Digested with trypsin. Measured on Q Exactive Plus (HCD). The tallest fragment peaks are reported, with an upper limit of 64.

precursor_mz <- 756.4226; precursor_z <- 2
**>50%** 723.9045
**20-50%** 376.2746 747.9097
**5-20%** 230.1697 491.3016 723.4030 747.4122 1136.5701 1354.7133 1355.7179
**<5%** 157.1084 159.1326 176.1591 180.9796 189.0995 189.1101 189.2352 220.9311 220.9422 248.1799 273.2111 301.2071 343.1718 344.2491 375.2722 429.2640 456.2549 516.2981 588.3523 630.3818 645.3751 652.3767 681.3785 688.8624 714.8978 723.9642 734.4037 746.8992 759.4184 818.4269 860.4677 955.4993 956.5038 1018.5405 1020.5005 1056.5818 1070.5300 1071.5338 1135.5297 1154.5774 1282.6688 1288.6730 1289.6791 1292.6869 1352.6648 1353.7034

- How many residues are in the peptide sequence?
  The peptide has 12 residues.

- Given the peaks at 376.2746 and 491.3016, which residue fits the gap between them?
  The match is aspartate (D): gap 115.0270, residue mass 115.0269.

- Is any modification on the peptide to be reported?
  Yes, list a TMT 6/10/11-plex tag on K12.

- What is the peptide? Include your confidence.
  RGELPVTNGPDK(tmt) (confidence 0.99)

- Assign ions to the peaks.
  [(376.2746, "y1"), (491.3016, "y2"), (588.3523, "y3"), (645.3751, "y4"), (759.4184, "y5"), (860.4677, "y6"), (1056.5818, "y8"), (343.1718, "b3"), (456.2549, "b4"), (652.3767, "b6"), (1136.5701, "b11"), (747.4122, "prec-H2O 2+"), (747.9097, "prec-NH3 2+"), (230.1697, "tag ion")]

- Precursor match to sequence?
  The theoretical value, m/z 756.4226, yields a relative error of 0.0 ppm.

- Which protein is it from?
  Dinitrogenase iron-molybdenum cofactor biosynthesis protein (DQK91_17270, A0A6P1ZC03), residues 104 to 115.

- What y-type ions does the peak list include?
  y1, y2, y3, y4, y5, y6 and y8.

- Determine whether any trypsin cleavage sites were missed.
  1 in total, after R1.